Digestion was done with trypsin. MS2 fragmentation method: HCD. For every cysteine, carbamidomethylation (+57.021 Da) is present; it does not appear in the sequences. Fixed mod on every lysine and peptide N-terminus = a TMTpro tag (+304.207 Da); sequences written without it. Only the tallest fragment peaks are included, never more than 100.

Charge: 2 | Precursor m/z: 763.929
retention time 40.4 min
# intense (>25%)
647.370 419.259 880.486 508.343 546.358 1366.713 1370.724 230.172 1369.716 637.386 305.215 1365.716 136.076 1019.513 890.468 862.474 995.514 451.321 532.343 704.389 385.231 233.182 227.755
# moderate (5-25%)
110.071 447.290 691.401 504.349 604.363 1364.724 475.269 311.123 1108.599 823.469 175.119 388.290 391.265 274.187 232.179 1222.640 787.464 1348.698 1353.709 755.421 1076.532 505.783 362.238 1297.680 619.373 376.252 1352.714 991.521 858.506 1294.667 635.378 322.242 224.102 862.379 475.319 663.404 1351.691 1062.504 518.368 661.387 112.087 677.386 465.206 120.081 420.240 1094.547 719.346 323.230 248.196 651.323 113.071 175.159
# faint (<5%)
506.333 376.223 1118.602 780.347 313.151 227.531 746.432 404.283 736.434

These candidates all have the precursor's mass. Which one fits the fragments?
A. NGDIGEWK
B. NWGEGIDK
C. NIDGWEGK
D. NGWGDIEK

C, which is NIDGWEGK. How many b and y ions match? 7 for A, 4 for B, 14 for C and 4 for D.

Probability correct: 99%
Peak annotations: 305.22 [intact tag]; 391.27 [a1]; 419.26 [b1]; 451.32 [y1]; 504.35 [a2]; 508.34 [y2]; 532.34 [b2]; 619.37 [a3]; 637.39 [y3]; 647.37 [b3]; 704.39 [b4]; 755.42 [precursor-17^2]; 823.47 [y4]; 862.47 [y5-18]; 880.49 [y5]; 890.47 [b5]; 991.52 [a6]; 995.51 [y6]; 1019.51 [b6]; 1076.53 [b7]; 1108.60 [y7]